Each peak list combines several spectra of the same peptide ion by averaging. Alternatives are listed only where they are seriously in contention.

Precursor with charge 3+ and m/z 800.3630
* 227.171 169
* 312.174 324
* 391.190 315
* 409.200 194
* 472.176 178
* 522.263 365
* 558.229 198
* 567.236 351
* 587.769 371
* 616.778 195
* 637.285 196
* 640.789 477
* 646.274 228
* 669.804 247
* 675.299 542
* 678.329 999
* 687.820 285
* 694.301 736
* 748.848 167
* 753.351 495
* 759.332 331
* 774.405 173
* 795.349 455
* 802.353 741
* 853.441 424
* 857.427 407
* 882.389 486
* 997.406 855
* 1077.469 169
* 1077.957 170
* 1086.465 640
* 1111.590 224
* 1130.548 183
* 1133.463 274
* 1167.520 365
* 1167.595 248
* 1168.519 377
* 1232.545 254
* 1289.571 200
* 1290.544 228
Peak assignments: y_4 at 522.263; y_5 +D at 637.285; y_6 +G at 694.301; y_7 +T at 795.349; y_8 +S at 882.389; y_9 +D at 997.406; y_11 +GL at 1167.520; y_21^2 at 1086.465; b_3 +NLY at 391.190; b_7 at 759.332; b_11 at 1133.463; b_11^2 at 567.236; b_12 +V at 1232.545; b_12^2 at 616.778; b_13 +G at 1289.571; y_13-H2O^2 at 675.299; y_21-H2O^2 at 1077.469; y_21-NH3^2 at 1077.957; b_11-H2O^2 at 558.229; y_11 isotope at 1168.519
Top candidate: NLYGSSHGTDTVGLDSTGDYPSR
Assignment confidence: 99%
Chemical formula: C100H151N29O40
Monoisotopic mass: 2398.0673 Da
Matched intensity: 52%
Order not fixed by the main ion series: N1-L2, G4-H7, G8-T11, Y20-R23

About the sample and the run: Organism of origin: Zea mays. Dissociation method: CID.